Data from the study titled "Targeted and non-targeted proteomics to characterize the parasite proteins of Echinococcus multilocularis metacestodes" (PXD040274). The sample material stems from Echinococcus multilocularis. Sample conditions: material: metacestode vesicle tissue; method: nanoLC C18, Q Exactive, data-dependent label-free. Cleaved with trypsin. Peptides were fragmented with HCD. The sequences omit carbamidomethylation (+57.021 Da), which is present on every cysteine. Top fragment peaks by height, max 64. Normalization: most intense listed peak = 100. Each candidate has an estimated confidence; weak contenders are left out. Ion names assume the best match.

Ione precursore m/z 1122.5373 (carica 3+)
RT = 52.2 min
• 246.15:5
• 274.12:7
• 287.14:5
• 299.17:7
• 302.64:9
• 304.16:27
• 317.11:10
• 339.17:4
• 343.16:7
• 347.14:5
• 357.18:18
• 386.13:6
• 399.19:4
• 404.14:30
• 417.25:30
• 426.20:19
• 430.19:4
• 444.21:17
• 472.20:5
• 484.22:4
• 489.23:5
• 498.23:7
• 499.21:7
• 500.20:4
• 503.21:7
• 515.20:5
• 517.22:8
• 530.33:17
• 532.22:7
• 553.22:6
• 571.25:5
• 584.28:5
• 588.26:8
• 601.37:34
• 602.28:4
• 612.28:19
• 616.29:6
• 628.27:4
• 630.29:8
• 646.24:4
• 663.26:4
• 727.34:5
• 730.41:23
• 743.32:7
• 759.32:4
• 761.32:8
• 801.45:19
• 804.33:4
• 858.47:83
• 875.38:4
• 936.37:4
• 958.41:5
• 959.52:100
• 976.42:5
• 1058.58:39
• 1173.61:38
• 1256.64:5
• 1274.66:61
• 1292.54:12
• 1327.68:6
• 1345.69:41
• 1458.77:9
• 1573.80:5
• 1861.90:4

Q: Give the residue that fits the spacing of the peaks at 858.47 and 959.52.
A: Between the peaks lies a gap of 101.05, matching threonine (T), for which the residue mass is 101.05.

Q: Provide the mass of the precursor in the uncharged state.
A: With 1.00728 as the proton mass, (m/z − 1.00728) × 3 = 3364.590 Da.

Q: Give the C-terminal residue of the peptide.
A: The residue is arginine (R).

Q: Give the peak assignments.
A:
304.16 y2
417.25 y3
530.33 y4
601.37 y5
730.41 y6
801.45 y7
858.47 y8
959.52 y9
1058.58 y10
1173.61 y11
1274.66 y12
1345.69 y13
1458.77 y14
1573.80 y15
1861.90 y18
357.18 b3
444.21 b4
630.29 b5
761.32 b6
976.42 b8
1292.54 b11
287.14 y2-NH3
1256.64 y12-H2O
1327.68 y13-H2O
339.17 b3-H2O
426.20 b4-H2O
612.28 b5-H2O
743.32 b6-H2O
958.41 b8-H2O
274.12 int SW
299.17 int NAL
343.16 int NDL
347.14 int MNT
404.14 int SSND
430.19 int SNDL

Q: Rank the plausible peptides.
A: DLQSWMNTMNALVSSNDLATDVTGAEALIER - near certain, 99%

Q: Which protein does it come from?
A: Spectrin alpha actinin (EmuJ_000151600, A0A087VZH0), residues 1312 to 1342.

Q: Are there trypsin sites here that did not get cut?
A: No, none.

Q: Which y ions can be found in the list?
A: y2, y3, y4, y5, y6, y7, y8, y9, y10, y11, y12, y13, y14, y15 and y18.

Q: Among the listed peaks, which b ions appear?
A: b3, b4, b5, b6, b8 and b11.